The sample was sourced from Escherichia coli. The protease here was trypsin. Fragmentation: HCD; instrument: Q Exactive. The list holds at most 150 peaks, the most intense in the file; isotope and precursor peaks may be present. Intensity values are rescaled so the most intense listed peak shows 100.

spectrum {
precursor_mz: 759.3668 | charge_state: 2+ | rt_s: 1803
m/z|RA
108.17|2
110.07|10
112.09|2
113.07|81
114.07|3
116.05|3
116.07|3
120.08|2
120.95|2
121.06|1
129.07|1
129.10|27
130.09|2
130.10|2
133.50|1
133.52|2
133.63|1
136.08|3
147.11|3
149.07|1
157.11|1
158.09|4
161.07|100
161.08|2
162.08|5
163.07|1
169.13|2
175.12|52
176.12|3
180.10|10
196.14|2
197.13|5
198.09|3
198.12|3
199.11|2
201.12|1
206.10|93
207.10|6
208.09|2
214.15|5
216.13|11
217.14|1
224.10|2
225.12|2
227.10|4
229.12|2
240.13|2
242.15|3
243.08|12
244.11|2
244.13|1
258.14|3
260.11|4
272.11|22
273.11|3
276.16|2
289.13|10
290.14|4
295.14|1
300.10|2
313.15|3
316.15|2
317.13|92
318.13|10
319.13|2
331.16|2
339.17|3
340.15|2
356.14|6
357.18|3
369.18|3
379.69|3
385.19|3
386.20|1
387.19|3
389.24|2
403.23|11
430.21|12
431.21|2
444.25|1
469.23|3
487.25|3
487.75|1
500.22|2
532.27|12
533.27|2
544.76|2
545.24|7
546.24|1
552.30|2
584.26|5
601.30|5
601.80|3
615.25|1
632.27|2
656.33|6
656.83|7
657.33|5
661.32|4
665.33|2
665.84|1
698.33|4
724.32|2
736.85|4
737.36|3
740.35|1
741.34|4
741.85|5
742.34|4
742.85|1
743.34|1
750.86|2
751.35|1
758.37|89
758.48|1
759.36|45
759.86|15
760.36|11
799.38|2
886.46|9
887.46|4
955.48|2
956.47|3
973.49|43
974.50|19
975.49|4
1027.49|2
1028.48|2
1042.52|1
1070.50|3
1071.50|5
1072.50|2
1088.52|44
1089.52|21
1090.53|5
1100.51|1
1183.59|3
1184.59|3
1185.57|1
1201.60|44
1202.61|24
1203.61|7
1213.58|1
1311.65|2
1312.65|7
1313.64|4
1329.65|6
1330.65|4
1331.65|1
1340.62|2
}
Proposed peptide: (cam)-MQIDSKPEELDR (fairly high)
Formula: C62H104N18O24S | Calculated mass: 1516.7192 Da | Mass error: -0.1 ppm | Matched intensity: 55% | Backbone bonds with an ion: 11 of 11 | From protein: Chaperone protein ClpB (clpB, P63285) | Location: 403-414 | Organism: Escherichia coli | Residues the ladder does not order: none
Peak labels: 112.09 is imm. R-NH3, 157.11 is y1-H2O, 158.09 is y1-NH3, 161.07 is a1, 162.08 is a1 isotope, 175.12 is y1, 176.12 is y1 isotope, 198.12 is internal-SK-H2O, 199.11 is internal-PE-CO, 201.12 is internal-ID-CO, 214.15 is internal-QI-CO, 216.13 is internal-SK, 217.14 is internal-SK isotope, 227.10 is internal-PE, 229.12 is internal-ID, 242.15 is internal-QI, 289.13 is a2, 290.14 is y2, 300.10 is b2-NH3, 313.15 is internal-DSK-H2O, 316.15 is internal-IDS, 317.13 is b2, 318.13 is b2 isotope, 331.16 is internal-DSK, 356.14 is internal-PEE, 379.69 is y6^2+, 403.23 is y3, 430.21 is b3, 431.21 is b3 isotope, 469.23 is internal-PEEL, 487.25 is y8^2+, 487.75 is y8^2+ isotope, 532.27 is y4, 533.27 is y4 isotope, 544.76 is y9^2+, 545.24 is b4, 546.24 is b4 isotope, 584.26 is internal-PEELD, 601.30 is y10^2+, 601.80 is y10^2+ isotope, 632.27 is b5, 656.33 is y11-H2O^2+, 656.83 is y11-NH3^2+, 657.33 is y11-NH3^2+ isotope, 661.32 is y5, 665.33 is y11^2+, 665.84 is y11^2+ isotope, 740.35 is y6-H2O, 741.34 is y6-NH3, 750.86 is precursor-NH3^2+, 751.35 is precursor-NH3^2+ isotope, 886.46 is y7, 955.48 is y8-H2O, 956.47 is y8-NH3, 973.49 is y8, 974.50 is y8 isotope, 975.49 is y8 2nd isotope, 1070.50 is y9-H2O, 1088.52 is y9, 1089.52 is y9 isotope, 1090.53 is y9 2nd isotope, 1183.59 is y10-H2O, 1184.59 is y10-H2O isotope, 1201.60 is y10, 1202.61 is y10 isotope, 1203.61 is y10 2nd isotope, 1311.65 is y11-H2O, 1312.65 is y11-NH3, 1313.64 is y11-NH3 isotope, 1329.65 is y11, 1330.65 is y11 isotope, 1331.65 is y11 2nd isotope